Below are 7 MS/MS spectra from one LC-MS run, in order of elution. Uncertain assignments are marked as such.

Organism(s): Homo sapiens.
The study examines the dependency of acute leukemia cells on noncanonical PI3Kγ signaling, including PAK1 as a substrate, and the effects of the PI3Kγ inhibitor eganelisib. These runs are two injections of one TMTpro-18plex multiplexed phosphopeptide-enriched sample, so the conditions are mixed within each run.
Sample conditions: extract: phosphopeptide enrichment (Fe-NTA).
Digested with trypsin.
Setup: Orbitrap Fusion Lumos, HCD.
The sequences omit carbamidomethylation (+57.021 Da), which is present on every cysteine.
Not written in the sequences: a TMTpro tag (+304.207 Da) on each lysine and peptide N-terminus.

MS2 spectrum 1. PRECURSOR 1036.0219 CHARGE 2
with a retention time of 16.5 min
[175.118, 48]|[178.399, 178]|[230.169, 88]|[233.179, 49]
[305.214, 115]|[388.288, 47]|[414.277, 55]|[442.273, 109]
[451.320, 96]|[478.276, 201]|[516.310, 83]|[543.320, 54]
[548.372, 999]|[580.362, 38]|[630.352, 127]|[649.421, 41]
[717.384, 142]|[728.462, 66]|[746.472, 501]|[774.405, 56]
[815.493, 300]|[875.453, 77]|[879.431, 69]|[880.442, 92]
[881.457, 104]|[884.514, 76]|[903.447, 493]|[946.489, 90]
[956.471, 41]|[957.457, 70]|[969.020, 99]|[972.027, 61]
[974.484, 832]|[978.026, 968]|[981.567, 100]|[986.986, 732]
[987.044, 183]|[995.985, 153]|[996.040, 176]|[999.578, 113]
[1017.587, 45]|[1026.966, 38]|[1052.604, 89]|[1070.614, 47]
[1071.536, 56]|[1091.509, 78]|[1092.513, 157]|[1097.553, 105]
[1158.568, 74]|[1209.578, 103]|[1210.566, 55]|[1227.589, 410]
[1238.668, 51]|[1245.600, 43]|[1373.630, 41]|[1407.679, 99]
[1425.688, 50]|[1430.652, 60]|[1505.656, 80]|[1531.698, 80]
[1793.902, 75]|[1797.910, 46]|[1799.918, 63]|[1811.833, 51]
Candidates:
1. PNNSGEAPSS(+79.97)PTPK (confidence 99%)
Fragment assignments:
[175.118, 48] (?)|[178.399, 178] (?)|[230.169, 88] (?)|[233.179, 49] (?)
[305.214, 115] (cleaved tag)|[388.288, 47] (?)|[414.277, 55] (?)|[442.273, 109] (?)
[451.320, 96] (y1)|[478.276, 201] (?)|[516.310, 83] (b2)|[543.320, 54] (?)
[548.372, 999] (y2)|[580.362, 38] (?)|[630.352, 127] (b3)|[649.421, 41] (y3)
[717.384, 142] (b4)|[728.462, 66] (y4-H2O)|[746.472, 501] (y4)|[774.405, 56] (b5)
[815.493, 300] (y5-H3PO4)|[875.453, 77] (a6)|[879.431, 69] (?)|[880.442, 92] (?)
[881.457, 104] (?)|[884.514, 76] (?)|[903.447, 493] (b6)|[946.489, 90] (a7)
[956.471, 41] (b7-H2O)|[957.457, 70] (b7-NH3)|[969.020, 99] (?)|[972.027, 61] (?)
[974.484, 832] (b7)|[978.026, 968] (?)|[981.567, 100] (?)|[986.986, 732] (?)
[987.044, 183] (?)|[995.985, 153] (?)|[996.040, 176] (?)|[999.578, 113] (y7-H3PO4)
[1017.587, 45] (?)|[1026.966, 38] (?)|[1052.604, 89] (?)|[1070.614, 47] (y8-H3PO4)
[1071.536, 56] (b8)|[1091.509, 78] (?)|[1092.513, 157] (?)|[1097.553, 105] (y7)
[1158.568, 74] (b9)|[1209.578, 103] (?)|[1210.566, 55] (?)|[1227.589, 410] (b10-H3PO4)
[1238.668, 51] (?)|[1245.600, 43] (?)|[1373.630, 41] (?)|[1407.679, 99] (?)
[1425.688, 50] (b12-H3PO4)|[1430.652, 60] (?)|[1505.656, 80] (b12-H2O)|[1531.698, 80] (?)
[1793.902, 75] (?)|[1797.910, 46] (?)|[1799.918, 63] (?)|[1811.833, 51] (?)

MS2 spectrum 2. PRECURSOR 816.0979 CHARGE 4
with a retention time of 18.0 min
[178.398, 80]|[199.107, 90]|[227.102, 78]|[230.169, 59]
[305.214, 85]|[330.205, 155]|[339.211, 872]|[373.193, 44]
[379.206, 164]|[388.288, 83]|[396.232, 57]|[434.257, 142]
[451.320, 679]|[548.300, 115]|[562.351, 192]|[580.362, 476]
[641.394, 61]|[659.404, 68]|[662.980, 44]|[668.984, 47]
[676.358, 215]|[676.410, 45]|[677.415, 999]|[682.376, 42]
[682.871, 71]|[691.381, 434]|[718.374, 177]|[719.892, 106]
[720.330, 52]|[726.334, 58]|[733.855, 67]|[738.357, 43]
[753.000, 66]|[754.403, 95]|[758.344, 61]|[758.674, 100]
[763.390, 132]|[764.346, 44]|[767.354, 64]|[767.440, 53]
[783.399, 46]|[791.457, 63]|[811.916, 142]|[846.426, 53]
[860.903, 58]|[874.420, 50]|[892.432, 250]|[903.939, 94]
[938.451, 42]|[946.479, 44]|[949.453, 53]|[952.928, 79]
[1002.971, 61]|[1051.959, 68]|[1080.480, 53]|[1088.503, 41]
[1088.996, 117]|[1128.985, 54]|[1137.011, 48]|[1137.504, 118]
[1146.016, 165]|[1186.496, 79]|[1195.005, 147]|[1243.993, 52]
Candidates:
1. ENQSEGKGS(+79.97)DS(+79.97)DS(+79.97)EGDNPEK (confidence 98%)
Fragment assignments:
[178.398, 80] (?)|[199.107, 90] (internal PE-CO)|[227.102, 78] (internal PE)|[230.169, 59] (?)
[305.214, 85] (cleaved tag)|[330.205, 155] (y3-H2O++)|[339.211, 872] (y3++)|[373.193, 44] (?)
[379.206, 164] (?)|[388.288, 83] (?)|[396.232, 57] (y4++)|[434.257, 142] (b1)
[451.320, 679] (y1)|[548.300, 115] (b2)|[562.351, 192] (y2-H2O)|[580.362, 476] (y2)
[641.394, 61] (?)|[659.404, 68] (y3-H2O)|[662.980, 44] (?)|[668.984, 47] (?)
[676.358, 215] (b3)|[676.410, 45] (?)|[677.415, 999] (y3)|[682.376, 42] (b7-H2O++)
[682.871, 71] (b7-NH3++)|[691.381, 434] (b7++)|[718.374, 177] (?)|[719.892, 106] (b8++)
[720.330, 52] (?)|[726.334, 58] (?)|[733.855, 67] (?)|[738.357, 43] (?)
[753.000, 66] (?)|[754.403, 95] (b9-H3PO4++)|[758.344, 61] (?)|[758.674, 100] (?)
[763.390, 132] (b4)|[764.346, 44] (?)|[767.354, 64] (?)|[767.440, 53] (?)
[783.399, 46] (?)|[791.457, 63] (y4)|[811.916, 142] (b10-H3PO4++)|[846.426, 53] (?)
[860.903, 58] (b10++)|[874.420, 50] (b5-H2O)|[892.432, 250] (b5)|[903.939, 94] (?)
[938.451, 42] (?)|[946.479, 44] (y6-NH3)|[949.453, 53] (b6)|[952.928, 79] (b12-H3PO4++)
[1002.971, 61] (?)|[1051.959, 68] (?)|[1080.480, 53] (?)|[1088.503, 41] (?)
[1088.996, 117] (?)|[1128.985, 54] (?)|[1137.011, 48] (?)|[1137.504, 118] (?)
[1146.016, 165] (?)|[1186.496, 79] (?)|[1195.005, 147] (?)|[1243.993, 52] (b17-H3PO4++)

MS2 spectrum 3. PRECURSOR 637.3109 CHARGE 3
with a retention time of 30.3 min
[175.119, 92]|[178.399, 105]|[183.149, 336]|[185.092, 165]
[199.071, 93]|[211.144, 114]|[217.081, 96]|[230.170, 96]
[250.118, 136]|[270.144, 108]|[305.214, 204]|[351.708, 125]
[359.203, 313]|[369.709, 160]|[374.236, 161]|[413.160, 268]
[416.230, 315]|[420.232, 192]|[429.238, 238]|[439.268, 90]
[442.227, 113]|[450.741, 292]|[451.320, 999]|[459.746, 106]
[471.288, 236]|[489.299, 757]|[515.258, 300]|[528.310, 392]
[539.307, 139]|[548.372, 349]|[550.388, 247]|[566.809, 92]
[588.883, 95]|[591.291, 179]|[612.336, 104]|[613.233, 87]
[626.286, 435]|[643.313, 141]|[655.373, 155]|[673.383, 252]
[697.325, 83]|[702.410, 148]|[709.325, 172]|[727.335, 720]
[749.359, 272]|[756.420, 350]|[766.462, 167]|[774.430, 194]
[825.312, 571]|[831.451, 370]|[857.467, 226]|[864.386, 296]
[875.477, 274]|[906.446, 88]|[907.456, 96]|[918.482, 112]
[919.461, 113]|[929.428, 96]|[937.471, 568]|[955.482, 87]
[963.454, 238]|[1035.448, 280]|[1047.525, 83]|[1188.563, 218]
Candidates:
1. PSPSTTPLPDSS(+79.97)PSR (confidence 70%)
2. PSPSTTPLPDS(+79.97)SPSR (confidence 25%)
Fragment assignments (best match):
[175.119, 92] (y1)|[178.399, 105] (?)|[183.149, 336] (?)|[185.092, 165] (?)
[199.071, 93] (?)|[211.144, 114] (?)|[217.081, 96] (?)|[230.170, 96] (?)
[250.118, 136] (?)|[270.144, 108] (?)|[305.214, 204] (cleaved tag)|[351.708, 125] (?)
[359.203, 313] (y3)|[369.709, 160] (?)|[374.236, 161] (?)|[413.160, 268] (y7++)
[416.230, 315] (?)|[420.232, 192] (?)|[429.238, 238] (?)|[439.268, 90] (?)
[442.227, 113] (?)|[450.741, 292] (?)|[451.320, 999] (?)|[459.746, 106] (?)
[471.288, 236] (b2-H2O)|[489.299, 757] (b2)|[515.258, 300] (y5-H3PO4)|[528.310, 392] (?)
[539.307, 139] (?)|[548.372, 349] (?)|[550.388, 247] (?)|[566.809, 92] (?)
[588.883, 95] (?)|[591.291, 179] (?)|[612.336, 104] (?)|[613.233, 87] (y5)
[626.286, 435] (?)|[643.313, 141] (?)|[655.373, 155] (b4-H2O)|[673.383, 252] (b4)
[697.325, 83] (?)|[702.410, 148] (?)|[709.325, 172] (?)|[727.335, 720] (y7-H3PO4)
[749.359, 272] (?)|[756.420, 350] (b5-H2O)|[766.462, 167] (?)|[774.430, 194] (b5)
[825.312, 571] (y7)|[831.451, 370] (?)|[857.467, 226] (b6-H2O)|[864.386, 296] (?)
[875.477, 274] (b6)|[906.446, 88] (?)|[907.456, 96] (?)|[918.482, 112] (?)
[919.461, 113] (?)|[929.428, 96] (?)|[937.471, 568] (y9-H3PO4)|[955.482, 87] (?)
[963.454, 238] (?)|[1035.448, 280] (y9)|[1047.525, 83] (?)|[1188.563, 218] (?)

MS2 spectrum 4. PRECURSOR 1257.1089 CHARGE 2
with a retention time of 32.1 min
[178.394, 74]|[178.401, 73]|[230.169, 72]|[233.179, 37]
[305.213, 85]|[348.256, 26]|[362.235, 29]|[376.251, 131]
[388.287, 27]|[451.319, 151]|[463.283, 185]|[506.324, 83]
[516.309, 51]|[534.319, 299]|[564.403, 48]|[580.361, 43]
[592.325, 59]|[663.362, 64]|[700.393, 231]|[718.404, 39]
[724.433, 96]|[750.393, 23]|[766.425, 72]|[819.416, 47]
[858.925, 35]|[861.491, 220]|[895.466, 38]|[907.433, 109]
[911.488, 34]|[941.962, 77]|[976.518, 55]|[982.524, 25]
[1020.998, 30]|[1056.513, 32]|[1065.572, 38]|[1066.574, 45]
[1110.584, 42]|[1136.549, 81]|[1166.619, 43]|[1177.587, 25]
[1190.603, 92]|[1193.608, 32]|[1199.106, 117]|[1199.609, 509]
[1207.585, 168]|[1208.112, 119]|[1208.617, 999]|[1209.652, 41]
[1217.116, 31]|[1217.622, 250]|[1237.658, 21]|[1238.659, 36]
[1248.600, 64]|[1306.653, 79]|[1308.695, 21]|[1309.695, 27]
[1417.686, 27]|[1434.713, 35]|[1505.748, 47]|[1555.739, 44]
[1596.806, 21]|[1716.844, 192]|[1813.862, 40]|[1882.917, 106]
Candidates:
1. GTEASS(+79.97)GTEAATGLEGEEK as its M+1 isotope (confidence 75%)
2. GTEASSGT(+79.97)EAATGLEGEEK as its M+1 isotope (confidence 15%)
Fragment assignments (best match):
[178.394, 74] (?)|[178.401, 73] (?)|[230.169, 72] (?)|[233.179, 37] (?)
[305.213, 85] (cleaved tag)|[348.256, 26] (?)|[362.235, 29] (b1)|[376.251, 131] (?)
[388.287, 27] (?)|[451.319, 151] (y1)|[463.283, 185] (b2)|[506.324, 83] (?)
[516.309, 51] (?)|[534.319, 299] (?)|[564.403, 48] (?)|[580.361, 43] (y2)
[592.325, 59] (b3)|[663.362, 64] (b4)|[700.393, 231] (?)|[718.404, 39] (?)
[724.433, 96] (?)|[750.393, 23] (b5)|[766.425, 72] (y4)|[819.416, 47] (b6-H3PO4)
[858.925, 35] (?)|[861.491, 220] (?)|[895.466, 38] (y5)|[907.433, 109] (?)
[911.488, 34] (?)|[941.962, 77] (?)|[976.518, 55] (?)|[982.524, 25] (?)
[1020.998, 30] (?)|[1056.513, 32] (?)|[1065.572, 38] (y7)|[1066.574, 45] (y7 13C)
[1110.584, 42] (?)|[1136.549, 81] (?)|[1166.619, 43] (y8)|[1177.587, 25] (?)
[1190.603, 92] (?)|[1193.608, 32] (?)|[1199.106, 117] (?)|[1199.609, 509] (?)
[1207.585, 168] (?)|[1208.112, 119] (?)|[1208.617, 999] (?)|[1209.652, 41] (?)
[1217.116, 31] (?)|[1217.622, 250] (?)|[1237.658, 21] (y9)|[1238.659, 36] (y9 13C)
[1248.600, 64] (b11-H3PO4)|[1306.653, 79] (?)|[1308.695, 21] (y10)|[1309.695, 27] (y10 13C)
[1417.686, 27] (?)|[1434.713, 35] (?)|[1505.748, 47] (?)|[1555.739, 44] (?)
[1596.806, 21] (?)|[1716.844, 192] (?)|[1813.862, 40] (?)|[1882.917, 106] (?)

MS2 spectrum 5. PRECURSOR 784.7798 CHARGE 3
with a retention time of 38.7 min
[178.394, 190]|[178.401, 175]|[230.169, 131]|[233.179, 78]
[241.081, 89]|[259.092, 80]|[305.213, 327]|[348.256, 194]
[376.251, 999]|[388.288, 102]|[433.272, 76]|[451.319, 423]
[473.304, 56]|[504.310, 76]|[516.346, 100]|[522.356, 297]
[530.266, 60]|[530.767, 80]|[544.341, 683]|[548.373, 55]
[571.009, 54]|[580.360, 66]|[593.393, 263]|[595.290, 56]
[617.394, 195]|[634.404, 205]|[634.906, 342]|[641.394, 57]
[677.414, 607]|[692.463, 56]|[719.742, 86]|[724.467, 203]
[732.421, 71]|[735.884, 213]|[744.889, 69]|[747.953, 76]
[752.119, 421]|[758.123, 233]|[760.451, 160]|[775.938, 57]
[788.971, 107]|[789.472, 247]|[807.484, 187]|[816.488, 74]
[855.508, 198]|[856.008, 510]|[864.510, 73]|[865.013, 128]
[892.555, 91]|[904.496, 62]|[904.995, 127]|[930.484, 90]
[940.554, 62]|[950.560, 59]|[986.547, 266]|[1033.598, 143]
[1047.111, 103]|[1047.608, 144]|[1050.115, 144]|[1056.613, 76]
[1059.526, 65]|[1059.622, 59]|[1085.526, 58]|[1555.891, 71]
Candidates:
1. APAPPPKPET(+79.97)PEK as its M+1 isotope (confidence 99%)
Fragment assignments:
[178.394, 190] (?)|[178.401, 175] (?)|[230.169, 131] (?)|[233.179, 78] (?)
[241.081, 89] (?)|[259.092, 80] (?)|[305.213, 327] (cleaved tag)|[348.256, 194] (a1)
[376.251, 999] (b1)|[388.288, 102] (?)|[433.272, 76] (?)|[451.319, 423] (y1)
[473.304, 56] (b2)|[504.310, 76] (?)|[516.346, 100] (a3)|[522.356, 297] (?)
[530.266, 60] (?)|[530.767, 80] (?)|[544.341, 683] (b3)|[548.373, 55] (?)
[571.009, 54] (?)|[580.360, 66] (y2)|[593.393, 263] (?)|[595.290, 56] (?)
[617.394, 195] (?)|[634.404, 205] (b7++)|[634.906, 342] (b7++ 13C)|[641.394, 57] (b4)
[677.414, 607] (y3)|[692.463, 56] (?)|[719.742, 86] (?)|[724.467, 203] (internal PPPK)
[732.421, 71] (?)|[735.884, 213] (?)|[744.889, 69] (?)|[747.953, 76] (?)
[752.119, 421] (?)|[758.123, 233] (?)|[760.451, 160] (y4-H3PO4)|[775.938, 57] (?)
[788.971, 107] (b10-H3PO4++)|[789.472, 247] (b10-H3PO4++ 13C)|[807.484, 187] (?)|[816.488, 74] (?)
[855.508, 198] (y10-H3PO4++)|[856.008, 510] (y10-H3PO4++ 13C)|[864.510, 73] (?)|[865.013, 128] (?)
[892.555, 91] (internal PAPPPK)|[904.496, 62] (y10++)|[904.995, 127] (y10++ 13C)|[930.484, 90] (?)
[940.554, 62] (?)|[950.560, 59] (internal PPPKPE)|[986.547, 266] (y6-H3PO4)|[1033.598, 143] (?)
[1047.111, 103] (?)|[1047.608, 144] (?)|[1050.115, 144] (?)|[1056.613, 76] (?)
[1059.526, 65] (?)|[1059.622, 59] (?)|[1085.526, 58] (?)|[1555.891, 71] (?)

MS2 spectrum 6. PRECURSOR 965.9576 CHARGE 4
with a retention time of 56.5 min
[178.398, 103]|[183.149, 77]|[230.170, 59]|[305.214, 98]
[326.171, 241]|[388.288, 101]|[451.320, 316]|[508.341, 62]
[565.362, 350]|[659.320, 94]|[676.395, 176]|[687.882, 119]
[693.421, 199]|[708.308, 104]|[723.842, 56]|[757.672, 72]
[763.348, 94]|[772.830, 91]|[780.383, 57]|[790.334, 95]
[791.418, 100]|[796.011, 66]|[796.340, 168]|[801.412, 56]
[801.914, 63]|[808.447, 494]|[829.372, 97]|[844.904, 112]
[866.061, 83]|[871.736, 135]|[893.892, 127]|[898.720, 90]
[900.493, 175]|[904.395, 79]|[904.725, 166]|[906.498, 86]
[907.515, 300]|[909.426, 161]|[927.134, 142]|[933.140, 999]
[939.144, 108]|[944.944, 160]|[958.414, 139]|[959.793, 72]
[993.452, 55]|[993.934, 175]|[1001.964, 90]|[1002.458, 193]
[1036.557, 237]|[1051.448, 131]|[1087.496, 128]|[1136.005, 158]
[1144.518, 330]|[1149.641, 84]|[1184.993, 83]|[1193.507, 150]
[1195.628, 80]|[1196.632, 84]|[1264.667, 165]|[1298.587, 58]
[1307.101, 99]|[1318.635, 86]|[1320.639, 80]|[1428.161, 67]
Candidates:
1. REREES(+79.97)EDELEEANGNNPIDIEVDQNK as its M+1 isotope (confidence 99%)
Fragment assignments:
[178.398, 103] (?)|[183.149, 77] (?)|[230.170, 59] (?)|[305.214, 98] (cleaved tag)
[326.171, 241] (internal PID)|[388.288, 101] (?)|[451.320, 316] (y1)|[508.341, 62] (?)
[565.362, 350] (y2)|[659.320, 94] (b8-H3PO4++)|[676.395, 176] (y3-NH3)|[687.882, 119] (?)
[693.421, 199] (y3)|[708.308, 104] (b8++)|[723.842, 56] (b9-H3PO4++)|[757.672, 72] (?)
[763.348, 94] (?)|[772.830, 91] (b9++)|[780.383, 57] (b10-H3PO4++)|[790.334, 95] (?)
[791.418, 100] (y4-NH3)|[796.011, 66] (b17+++)|[796.340, 168] (b17+++ 13C)|[801.412, 56] (?)
[801.914, 63] (?)|[808.447, 494] (y4)|[829.372, 97] (b10++)|[844.904, 112] (b11-H3PO4++)
[866.061, 83] (?)|[871.736, 135] (?)|[893.892, 127] (b11++)|[898.720, 90] (?)
[900.493, 175] (?)|[904.395, 79] (b20+++)|[904.725, 166] (b20+++ 13C)|[906.498, 86] (?)
[907.515, 300] (y5)|[909.426, 161] (b12-H3PO4++)|[927.134, 142] (?)|[933.140, 999] (?)
[939.144, 108] (?)|[944.944, 160] (b13-H3PO4++)|[958.414, 139] (b12++)|[959.793, 72] (?)
[993.452, 55] (?)|[993.934, 175] (b13++)|[1001.964, 90] (b14-H3PO4++)|[1002.458, 193] (b14-H3PO4++ 13C)
[1036.557, 237] (y6)|[1051.448, 131] (?)|[1087.496, 128] (b16-H3PO4++)|[1136.005, 158] (?)
[1144.518, 330] (b17-H3PO4++)|[1149.641, 84] (y7)|[1184.993, 83] (b17-NH3++)|[1193.507, 150] (b17++)
[1195.628, 80] (?)|[1196.632, 84] (?)|[1264.667, 165] (y8)|[1298.587, 58] (b19++)
[1307.101, 99] (b20-H3PO4++)|[1318.635, 86] (?)|[1320.639, 80] (?)|[1428.161, 67] (b22-H3PO4++)

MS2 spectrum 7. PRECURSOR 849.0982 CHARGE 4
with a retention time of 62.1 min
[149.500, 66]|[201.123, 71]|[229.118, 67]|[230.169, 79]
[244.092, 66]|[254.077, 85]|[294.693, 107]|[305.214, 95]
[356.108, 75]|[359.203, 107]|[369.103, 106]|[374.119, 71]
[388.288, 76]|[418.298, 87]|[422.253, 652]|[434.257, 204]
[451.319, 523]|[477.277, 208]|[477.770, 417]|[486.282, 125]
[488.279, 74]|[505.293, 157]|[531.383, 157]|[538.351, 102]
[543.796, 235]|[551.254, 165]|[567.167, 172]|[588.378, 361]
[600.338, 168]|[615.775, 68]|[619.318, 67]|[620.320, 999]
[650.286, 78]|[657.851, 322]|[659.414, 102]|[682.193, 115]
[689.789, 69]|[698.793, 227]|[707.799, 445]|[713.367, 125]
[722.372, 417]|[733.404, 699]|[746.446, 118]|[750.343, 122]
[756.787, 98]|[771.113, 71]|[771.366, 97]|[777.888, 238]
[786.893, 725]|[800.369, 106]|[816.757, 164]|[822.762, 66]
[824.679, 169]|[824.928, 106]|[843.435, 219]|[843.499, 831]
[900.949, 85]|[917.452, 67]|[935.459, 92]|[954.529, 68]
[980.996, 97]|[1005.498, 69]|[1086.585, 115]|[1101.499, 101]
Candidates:
1. EADIDS(+79.97)S(+79.97)DES(+79.97)DIEEDIDQPSAHK (confidence 95%)
Fragment assignments:
[149.500, 66] (?)|[201.123, 71] (internal DI-CO)|[229.118, 67] (internal DI)|[230.169, 79] (?)
[244.092, 66] (internal DQ)|[254.077, 85] (?)|[294.693, 107] (y2++)|[305.214, 95] (cleaved tag)
[356.108, 75] (internal EED-H2O)|[359.203, 107] (?)|[369.103, 106] (?)|[374.119, 71] (internal EED)
[388.288, 76] (?)|[418.298, 87] (?)|[422.253, 652] (y5++)|[434.257, 204] (b1)
[451.319, 523] (y1)|[477.277, 208] (y6-H2O++)|[477.770, 417] (y6-NH3++)|[486.282, 125] (y6++)
[488.279, 74] (?)|[505.293, 157] (b2)|[531.383, 157] (?)|[538.351, 102] (?)
[543.796, 235] (y7++)|[551.254, 165] (?)|[567.167, 172] (?)|[588.378, 361] (y2)
[600.338, 168] (y8++)|[615.775, 68] (?)|[619.318, 67] (?)|[620.320, 999] (b3)
[650.286, 78] (?)|[657.851, 322] (y9++)|[659.414, 102] (y3)|[682.193, 115] (?)
[689.789, 69] (?)|[698.793, 227] (?)|[707.799, 445] (?)|[713.367, 125] (y10-H2O++)
[722.372, 417] (y10++)|[733.404, 699] (b4)|[746.446, 118] (y4)|[750.343, 122] (?)
[756.787, 98] (?)|[771.113, 71] (?)|[771.366, 97] (?)|[777.888, 238] (y11-H2O++)
[786.893, 725] (y11++)|[800.369, 106] (?)|[816.757, 164] (?)|[822.762, 66] (?)
[824.679, 169] (?)|[824.928, 106] (?)|[843.435, 219] (y12++)|[843.499, 831] (y5)
[900.949, 85] (y13++)|[917.452, 67] (b6-H3PO4)|[935.459, 92] (y14-H3PO4++)|[954.529, 68] (y6-NH3)
[980.996, 97] (?)|[1005.498, 69] (?)|[1086.585, 115] (y7)|[1101.499, 101] (?)